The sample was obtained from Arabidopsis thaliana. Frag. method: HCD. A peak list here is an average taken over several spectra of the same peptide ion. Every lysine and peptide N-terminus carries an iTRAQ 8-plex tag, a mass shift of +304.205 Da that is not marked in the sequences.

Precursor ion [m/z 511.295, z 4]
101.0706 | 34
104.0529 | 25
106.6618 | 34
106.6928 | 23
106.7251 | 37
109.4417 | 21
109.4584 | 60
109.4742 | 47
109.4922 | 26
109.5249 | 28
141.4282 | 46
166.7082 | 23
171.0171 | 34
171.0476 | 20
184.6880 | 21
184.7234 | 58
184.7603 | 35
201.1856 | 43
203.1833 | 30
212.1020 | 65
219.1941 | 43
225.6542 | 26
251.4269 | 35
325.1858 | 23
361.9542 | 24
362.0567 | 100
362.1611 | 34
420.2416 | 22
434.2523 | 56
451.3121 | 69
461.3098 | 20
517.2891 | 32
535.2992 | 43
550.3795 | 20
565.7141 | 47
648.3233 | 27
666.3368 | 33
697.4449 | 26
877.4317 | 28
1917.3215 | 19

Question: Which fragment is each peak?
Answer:
101.0706,imm Q
104.0529,imm M
325.1858,internal-PNI
434.2523,b1
451.3121,y1
517.2891,b2-H2O
535.2992,b2
550.3795,y2
648.3233,b3-H2O
666.3368,b3
697.4449,y3
877.4317,b5

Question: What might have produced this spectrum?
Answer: ETMPNIQQVFVK (0.99)

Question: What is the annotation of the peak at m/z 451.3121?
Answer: Ion: y1. m/z: 451.3121. Corresponds to the last residue (K), charge 1+.

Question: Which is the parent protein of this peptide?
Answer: Ferredoxin-dependent glutamate synthase 1, chloroplastic/mitochondrial (GLU1, Q9ZNZ7), residues 228 to 239.